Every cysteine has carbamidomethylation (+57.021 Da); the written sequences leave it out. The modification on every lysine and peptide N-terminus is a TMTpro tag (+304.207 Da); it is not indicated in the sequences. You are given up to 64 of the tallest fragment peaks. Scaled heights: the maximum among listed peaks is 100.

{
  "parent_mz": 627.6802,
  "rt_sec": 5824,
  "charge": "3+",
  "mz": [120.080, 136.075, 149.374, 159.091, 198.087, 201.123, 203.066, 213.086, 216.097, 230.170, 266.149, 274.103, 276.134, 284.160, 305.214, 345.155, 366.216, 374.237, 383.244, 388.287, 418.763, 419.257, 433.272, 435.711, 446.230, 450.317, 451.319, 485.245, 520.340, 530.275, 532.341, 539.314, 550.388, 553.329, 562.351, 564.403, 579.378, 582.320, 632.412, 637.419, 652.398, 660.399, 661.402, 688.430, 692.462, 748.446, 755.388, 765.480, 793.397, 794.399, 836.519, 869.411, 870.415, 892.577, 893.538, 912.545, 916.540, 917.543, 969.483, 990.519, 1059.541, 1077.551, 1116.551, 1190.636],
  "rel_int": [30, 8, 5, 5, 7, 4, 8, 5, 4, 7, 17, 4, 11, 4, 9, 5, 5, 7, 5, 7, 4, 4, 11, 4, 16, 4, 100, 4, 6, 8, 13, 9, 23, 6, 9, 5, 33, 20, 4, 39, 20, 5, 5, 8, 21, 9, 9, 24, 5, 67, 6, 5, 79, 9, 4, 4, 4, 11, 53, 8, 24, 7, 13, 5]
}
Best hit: SFSEDVFQSVK, 99%
Mods: only the fixed ones | Calculated monoisotopic mass: 1880.0177 Da | Cleavages seen: 8 of 10 | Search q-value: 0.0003 | Source protein: A-kinase anchor protein 11 (AKAP11, Q9UKA4) | Location: 18-28 | Protein's organism: Homo sapiens | Neutral mass: 1880.019 Da | Order not fixed by the main ion series: S1-F2, S3-E4
Ion assignments:
451.319 → y1
550.388 → y2
637.419 → y3
765.480 → y4
383.244 → y4²⁺
912.545 → y5
539.314 → b2
755.388 → b4
870.415 → b5
969.483 → b6
1116.551 → b7
748.446 → y4-NH3
374.237 → y4-H2O²⁺
198.087 → internal-QS-H2O
216.097 → internal-QS
276.134 → internal-FQ
120.080 → imm F
305.214 → whole tag

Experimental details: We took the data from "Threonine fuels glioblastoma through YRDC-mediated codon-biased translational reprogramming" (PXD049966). The analysed material came from Homo sapiens. The sample: strain: GSC456; material: glioblastoma stem cells; health: glioblastoma; fraction: 04. Digestion was done with trypsin. Which instrument and fragmentation? Orbitrap Fusion Lumos and HCD.